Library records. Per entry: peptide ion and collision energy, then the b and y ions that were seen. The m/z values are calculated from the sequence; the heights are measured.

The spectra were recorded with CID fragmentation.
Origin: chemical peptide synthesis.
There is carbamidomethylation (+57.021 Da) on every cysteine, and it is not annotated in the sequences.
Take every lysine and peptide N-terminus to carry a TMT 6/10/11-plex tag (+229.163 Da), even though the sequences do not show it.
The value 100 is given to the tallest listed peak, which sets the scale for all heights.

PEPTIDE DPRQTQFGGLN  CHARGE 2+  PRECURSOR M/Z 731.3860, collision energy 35
BEGIN PEAKS
345.1971(100) (b1)
478.2616(2) (b6(2+))
507.2562(1) (y5)
551.7958(3) (b7(2+))
580.3065(4) (b8(2+))
598.3510(2) (b3)
608.8173(12) (b9(2+))
635.3148(1) (y6)
665.3593(19) (b10(2+))
955.5159(2) (b6)
1102.5842(3) (b7)
1117.5748(92) (y10)
1216.6272(1) (b9)
END PEAKS

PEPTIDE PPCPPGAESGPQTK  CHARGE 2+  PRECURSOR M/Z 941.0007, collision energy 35
BEGIN PEAKS
327.2230(3) (b1)
376.2757(16) (y1)
424.2757(1) (b2)
477.3234(15) (y2)
584.3064(51) (b3)
600.8247(3) (y10(2+))
605.3820(2) (y3)
649.3511(16) (y11(2+))
681.3591(5) (b4)
702.4348(23) (y4)
729.3665(2) (y12(2+))
759.4562(22) (y5)
777.8928(1) (y13(2+))
778.4119(2) (b5)
835.4333(8) (b6)
846.4882(47) (y6)
906.4705(15) (b7)
975.5308(12) (y7)
1035.5131(36) (b8)
1046.5680(8) (y8)
1103.5895(19) (y9)
1122.5452(15) (b9)
1179.5665(18) (b10)
1200.6422(23) (y10)
1276.6194(1) (b11)
1297.6949(100) (y11)
1404.6779(14) (b12)
1457.7256(6) (y12)
1505.7256(9) (b13)
1554.7783(31) (y13)
END PEAKS

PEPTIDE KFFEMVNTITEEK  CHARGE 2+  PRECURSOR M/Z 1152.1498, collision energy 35
BEGIN PEAKS
376.2757(36) (y1)
505.3183(49) (y2)
532.2953(1) (y7(2+))
587.4281(65) (b1)
620.8619(5) (b6(2+))
634.3609(31) (y3)
677.8833(10) (b7(2+))
711.8710(4) (y10(2+))
728.4072(25) (b8(2+))
734.4965(36) (b2)
735.4086(88) (y4)
785.4052(7) (y11(2+))
835.4730(8) (b10(2+))
848.4927(30) (y5)
858.9395(1) (y12(2+))
881.5649(30) (b3)
899.9943(8) (b11(2+))
949.5403(31) (y6)
964.5156(12) (b12(2+))
1010.6075(100) (b4)
1063.5833(62) (y7)
1141.6479(22) (b5)
1162.6517(21) (y8)
1240.7164(56) (b6)
1293.6921(54) (y9)
1354.7594(39) (b7)
1422.7347(29) (y10)
1455.8070(28) (b8)
1568.8911(38) (b9)
1569.8032(57) (y11)
1669.9387(16) (b10)
1716.8716(58) (y12)
1798.9813(32) (b11)
1928.0239(39) (b12)
END PEAKS

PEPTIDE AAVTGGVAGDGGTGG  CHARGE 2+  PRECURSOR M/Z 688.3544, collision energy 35
BEGIN PEAKS
234.1084(4) (y3)
291.1299(2) (y4)
301.2073(6) (b1)
348.1514(8) (y5)
372.2444(8) (b2)
463.1783(8) (y6)
471.3128(44) (b3)
520.1998(60) (y7)
572.3605(56) (b4)
591.2369(67) (y8)
629.3820(15) (b5)
747.3268(6) (y10)
785.4719(100) (b7)
804.3483(17) (y11)
856.5090(87) (b8)
905.3959(31) (y12)
913.5305(15) (b9)
1004.4644(4) (y13)
1028.5574(31) (b10)
1075.5015(4) (y14)
1085.5789(10) (b11)
1142.6003(12) (b12)
END PEAKS

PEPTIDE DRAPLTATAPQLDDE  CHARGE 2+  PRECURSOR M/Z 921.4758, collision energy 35
BEGIN PEAKS
345.1971(6) (b1)
477.7821(1) (b7(2+))
491.1984(2) (y4)
501.2982(5) (b2)
528.3060(5) (b8(2+))
563.8245(10) (b9(2+))
572.3354(4) (b3)
612.3509(4) (b10(2+))
676.3802(30) (b11(2+))
716.3098(50) (y6)
732.9222(16) (b12(2+))
782.4722(12) (b5)
787.3469(10) (y7)
790.4357(94) (b13(2+))
847.9492(100) (b14(2+))
883.5199(5) (b6)
888.3945(2) (y8)
954.5570(12) (b7)
959.4316(1) (y9)
1055.6046(17) (b8)
1060.4794(2) (y10)
1126.6418(89) (b9)
1270.6161(4) (y12)
1341.6532(2) (y13)
1351.7532(6) (b11)
1464.8372(1) (b12)
1497.7544(14) (y14)
END PEAKS

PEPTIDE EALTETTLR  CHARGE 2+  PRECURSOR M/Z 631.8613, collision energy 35
BEGIN PEAKS
288.2030(4) (y2)
359.2128(53) (b1)
360.6980(3) (y6(2+))
389.2507(5) (y3)
430.2499(42) (b2)
490.2984(91) (y4)
543.3340(49) (b3)
619.3409(12) (y5)
644.3817(30) (b4)
720.3887(46) (y6)
773.4243(100) (b5)
833.4727(39) (y7)
874.4719(37) (b6)
904.5098(90) (y8)
975.5196(46) (b7)
1088.6036(27) (b8)
END PEAKS

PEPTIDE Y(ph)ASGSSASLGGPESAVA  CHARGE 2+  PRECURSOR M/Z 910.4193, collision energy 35
BEGIN PEAKS
473.1999(11) (b1)
544.2370(11) (b2)
573.2878(11) (y6)
630.3093(33) (y7)
631.2690(11) (b3)
687.3308(70) (y8)
688.2905(26) (b4)
775.3225(19) (b5)
800.4149(37) (y9)
862.3546(41) (b6)
887.4469(63) (y10)
933.3917(48) (b7)
958.4840(11) (y11)
1020.4236(26) (b8)
1045.5160(15) (y12)
1132.5481(4) (y13)
1133.5077(100) (b9)
1189.5696(7) (y14)
1190.5292(41) (b10)
1247.5507(26) (b11)
1276.6016(4) (y15)
1347.6387(11) (y16)
1473.6460(11) (b13)
END PEAKS

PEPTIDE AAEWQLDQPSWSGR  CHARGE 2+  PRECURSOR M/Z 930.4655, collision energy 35
BEGIN PEAKS
1043.5359(100) (b7)
1045.5061(9) (y9)
1171.5945(19) (b8)
1173.5647(7) (y10)
1355.6793(2) (b10)
1359.6440(14) (y11)
1488.6866(5) (y12)
1541.7587(1) (b11)
1559.7238(7) (y13)
1685.8121(2) (b13)
END PEAKS

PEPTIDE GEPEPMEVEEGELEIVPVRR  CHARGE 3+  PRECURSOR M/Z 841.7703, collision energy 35
BEGIN PEAKS
264.1743(4) (y4(2+))
287.1917(4) (b1)
313.7085(2) (y5(2+))
370.2505(12) (y6(2+))
416.2343(31) (b2)
430.2885(1) (y3)
434.7718(2) (y7(2+))
491.3138(21) (y8(2+))
513.2870(3) (b3)
527.3412(14) (y4)
555.8351(1) (y9(2+))
584.3458(35) (y10(2+))
626.4097(6) (y5)
642.3297(69) (b4)
648.8671(23) (y11(2+))
713.3884(5) (y12(2+))
739.4937(9) (y6)
762.9227(35) (y13(2+))
827.4440(3) (y14(2+))
868.5363(4) (y7)
870.4229(14) (b6)
892.9642(2) (y15(2+))
941.4906(86) (y16(2+))
981.6204(5) (y8)
999.4655(39) (b7)
1054.5382(100) (y18(2+))
1098.5339(22) (b8)
1110.6630(4) (y9)
1119.0596(3) (y19(2+))
1167.6844(6) (y10)
1175.0959(44) (b19(2+))
1227.5764(18) (b9)
1296.7271(2) (y11)
1356.6190(13) (b10)
1413.6405(2) (b11)
1524.8380(2) (y13)
1542.6831(8) (b12)
1655.7672(1) (b13)
1784.8098(3) (b14)
1897.8938(1) (b15)
1996.9623(1) (b16)
END PEAKS

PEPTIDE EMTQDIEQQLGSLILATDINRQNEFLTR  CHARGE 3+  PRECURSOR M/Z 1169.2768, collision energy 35
BEGIN PEAKS
359.2128(5) (b1)
490.2533(7) (b2)
532.2858(1) (y8(2+))
536.3191(11) (y4)
591.3010(7) (b3)
645.8493(28) (y10(2+))
665.3617(2) (y5)
703.3628(4) (y11(2+))
719.3596(9) (b4)
753.8866(2) (y12(2+))
779.4046(3) (y6)
789.4052(5) (y13(2+))
834.3865(62) (b5)
845.9472(4) (y14(2+))
902.4892(5) (y15(2+))
907.4632(6) (y7)
947.4705(26) (b6)
959.0312(4) (y16(2+))
1002.5472(5) (y17(2+))
1031.0580(6) (y18(2+))
1063.5643(1) (y8)
1076.5132(26) (b7)
1087.6000(11) (y19(2+))
1151.6293(2) (y20(2+))
1177.6073(1) (y9)
1204.5718(12) (b8)
1215.6586(23) (y21(2+))
1280.1799(23) (y22(2+))
1290.6913(11) (y10)
1300.1836(3) (b21(2+))
1332.6302(11) (b9)
1336.7219(100) (y23(2+))
1364.2129(2) (b22(2+))
1394.2354(21) (y24(2+))
1405.7183(2) (y11)
1421.2344(5) (b23(2+))
1445.7144(7) (b10)
1458.2646(9) (y25(2+))
1485.7556(15) (b24(2+))
1502.7358(3) (b11)
1508.7886(23) (y26(2+))
1559.2898(4) (b25(2+))
1574.3088(24) (y27(2+))
1577.8031(1) (y13)
1589.7678(2) (b12)
1615.8319(3) (b26(2+))
1666.3557(7) (b27(2+))
1690.8871(1) (y14)
1702.8519(2) (b13)
1815.9360(4) (b14)
1929.0200(2) (b15)
2000.0571(1) (b16)
END PEAKS